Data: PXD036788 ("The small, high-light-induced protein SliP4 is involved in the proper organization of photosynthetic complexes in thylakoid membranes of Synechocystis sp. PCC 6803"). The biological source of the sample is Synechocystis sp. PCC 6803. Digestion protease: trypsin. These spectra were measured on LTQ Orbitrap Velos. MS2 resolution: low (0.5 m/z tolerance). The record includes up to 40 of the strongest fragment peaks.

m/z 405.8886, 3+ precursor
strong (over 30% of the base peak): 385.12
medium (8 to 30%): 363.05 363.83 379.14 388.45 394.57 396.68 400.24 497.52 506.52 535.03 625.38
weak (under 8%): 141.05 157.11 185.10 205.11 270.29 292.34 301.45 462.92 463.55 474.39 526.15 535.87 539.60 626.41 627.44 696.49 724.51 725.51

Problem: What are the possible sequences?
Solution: M(ox)GSSIPGIRPGK (99%)

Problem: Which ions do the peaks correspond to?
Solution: y7 (724.51), y7^2+ (363.05), y9^2+ (462.92), y10^2+ (506.52), y11^2+ (535.03), b2 (205.11), b4 (379.14), y10-H2O^2+ (497.52), prec-H2O^3+ (400.24), y7 isotope (725.51)

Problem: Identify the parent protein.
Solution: Protein translocase subunit SecY (secY, P77964), residues 353 to 364.

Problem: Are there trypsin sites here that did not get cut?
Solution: It has none.

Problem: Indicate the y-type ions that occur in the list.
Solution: y7, y9, y10 and y11.